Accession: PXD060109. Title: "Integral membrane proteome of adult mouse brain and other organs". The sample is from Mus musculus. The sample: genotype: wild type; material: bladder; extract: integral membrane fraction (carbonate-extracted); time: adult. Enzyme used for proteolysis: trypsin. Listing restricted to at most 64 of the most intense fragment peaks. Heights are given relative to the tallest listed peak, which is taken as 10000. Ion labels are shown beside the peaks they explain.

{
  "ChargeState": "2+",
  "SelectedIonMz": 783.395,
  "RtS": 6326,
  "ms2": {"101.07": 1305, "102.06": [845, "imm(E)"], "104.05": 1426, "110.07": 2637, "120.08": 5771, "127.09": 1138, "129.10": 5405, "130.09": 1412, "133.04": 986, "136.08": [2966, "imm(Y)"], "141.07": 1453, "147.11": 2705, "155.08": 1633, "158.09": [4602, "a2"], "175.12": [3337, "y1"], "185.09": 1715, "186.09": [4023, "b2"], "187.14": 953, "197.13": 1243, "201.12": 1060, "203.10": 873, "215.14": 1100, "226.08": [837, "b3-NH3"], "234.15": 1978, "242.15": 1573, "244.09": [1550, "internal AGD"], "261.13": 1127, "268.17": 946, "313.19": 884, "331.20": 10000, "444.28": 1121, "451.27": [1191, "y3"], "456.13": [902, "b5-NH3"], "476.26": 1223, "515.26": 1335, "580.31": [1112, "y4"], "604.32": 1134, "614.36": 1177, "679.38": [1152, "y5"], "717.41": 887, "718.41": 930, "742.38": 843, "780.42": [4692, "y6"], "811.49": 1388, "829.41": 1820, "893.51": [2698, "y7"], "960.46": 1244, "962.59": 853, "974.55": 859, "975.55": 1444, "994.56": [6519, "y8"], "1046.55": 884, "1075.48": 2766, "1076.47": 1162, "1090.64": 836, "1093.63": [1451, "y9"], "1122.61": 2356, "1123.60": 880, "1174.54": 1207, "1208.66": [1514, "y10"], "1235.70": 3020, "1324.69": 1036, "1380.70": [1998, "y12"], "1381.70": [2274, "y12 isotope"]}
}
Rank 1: NAGDDVTITVEYLR
Confidence in the match: 0.99
Mods: none
Monoisotopic mass: 1564.7733 Da
Bond coverage: 10 of 13
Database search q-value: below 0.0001
Measured neutral mass: 1564.775 Da